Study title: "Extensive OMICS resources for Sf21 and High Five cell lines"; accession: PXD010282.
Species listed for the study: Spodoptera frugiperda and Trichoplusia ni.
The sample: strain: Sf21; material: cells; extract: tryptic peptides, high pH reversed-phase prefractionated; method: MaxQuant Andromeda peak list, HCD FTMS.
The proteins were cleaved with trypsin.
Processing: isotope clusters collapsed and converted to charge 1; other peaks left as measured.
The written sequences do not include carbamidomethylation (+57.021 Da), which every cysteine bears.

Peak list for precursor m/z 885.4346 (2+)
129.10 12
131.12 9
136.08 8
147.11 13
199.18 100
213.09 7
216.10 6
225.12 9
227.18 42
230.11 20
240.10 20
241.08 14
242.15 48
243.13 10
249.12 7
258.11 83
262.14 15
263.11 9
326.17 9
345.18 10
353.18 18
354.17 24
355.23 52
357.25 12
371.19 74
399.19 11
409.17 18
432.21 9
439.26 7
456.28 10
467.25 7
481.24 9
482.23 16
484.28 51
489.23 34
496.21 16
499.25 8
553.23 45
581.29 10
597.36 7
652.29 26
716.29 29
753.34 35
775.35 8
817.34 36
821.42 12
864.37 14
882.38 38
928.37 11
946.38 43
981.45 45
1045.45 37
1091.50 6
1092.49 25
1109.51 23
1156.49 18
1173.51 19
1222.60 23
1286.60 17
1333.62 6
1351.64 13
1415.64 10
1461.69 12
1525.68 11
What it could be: {"IIQELQVETYGSM(+15.99)DK": "99%"}
Mods: oxidation on M13
Chemical formula: C76H124N18O28S
Bonds covered: 13 of 14
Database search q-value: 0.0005
Neutral mass: 1768.855 Da
Order taken from the database: none
Fragment matches:
m/z 129.10: y1-H2O
m/z 136.08: Imm-Y
m/z 147.11: y1
m/z 199.18: a2
m/z 225.12: int. EL-H2O
m/z 227.18: b2
m/z 230.11: int. QE-CO
m/z 240.10: int. QE-H2O
m/z 242.15: int. IQ
m/z 243.13: int. EL
m/z 258.11: int. QE
m/z 262.14: y2
m/z 345.18: y3-CH4SO
m/z 353.18: int. IQE-H2O
m/z 355.23: b3
m/z 371.19: int. IQE
m/z 409.17: y3
m/z 432.21: y4-CH4SO
m/z 456.28: a4
m/z 467.25: b4-NH3
m/z 484.28: b4
m/z 489.23: y5-CH4SO
m/z 496.21: y4
m/z 499.25: int. QELQ
m/z 553.23: y5
m/z 597.36: b5
m/z 652.29: y6-CH4SO
m/z 716.29: y6
m/z 753.34: y7-CH4SO
m/z 817.34: y7
m/z 882.38: y8-CH4SO
m/z 928.37: y8-H2O
m/z 946.38: y8
m/z 981.45: y9-CH4SO
m/z 1045.45: y9
m/z 1109.51: y10-CH4SO
m/z 1156.49: y10-NH3
m/z 1173.51: y10
m/z 1222.60: y11-CH4SO
m/z 1286.60: y11
m/z 1351.64: y12-CH4SO
m/z 1415.64: y12
m/z 1525.68: y13-H2O